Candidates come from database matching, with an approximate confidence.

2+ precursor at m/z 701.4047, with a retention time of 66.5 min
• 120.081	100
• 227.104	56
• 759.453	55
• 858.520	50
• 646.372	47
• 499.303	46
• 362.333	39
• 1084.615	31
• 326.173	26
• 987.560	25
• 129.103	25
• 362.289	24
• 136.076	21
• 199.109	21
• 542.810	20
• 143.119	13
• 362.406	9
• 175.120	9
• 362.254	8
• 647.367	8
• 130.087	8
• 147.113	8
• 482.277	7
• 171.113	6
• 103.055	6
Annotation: y1 175.120; y5 499.303; y6 646.372; y7 759.453; y8 858.520; y9 987.560; y10 1084.615; y10++ 542.810; b2 171.113; y5-NH3 482.277; a2 143.119; internal-PE-CO 199.109; internal-PE 227.104; internal-PEV 326.173; imm(F) 120.081
Best candidate: LGFPEVIFPGAVR 0.99
PTMs: none
Chemical formula: C68H104N16O16
Calculated mass: 1400.7816 Da
Precursor error: +9.4 ppm
Explained intensity: 77%
Bond coverage: 8 of 12
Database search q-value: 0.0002
Protein: SH3 domain-containing protein (docD, Q54PB7)
Residues: 628-640
Organism: Dictyostelium discoideum
Precursor neutral mass: 1400.795 Da
Residues whose order the peaks leave open: L1-G2, P9-V12

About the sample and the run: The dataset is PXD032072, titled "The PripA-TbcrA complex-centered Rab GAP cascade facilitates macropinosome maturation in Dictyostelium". The sample was sourced from Dictyostelium discoideum. The enzyme used for digestion was trypsin. Run on Q Exactive, fragmented with HCD.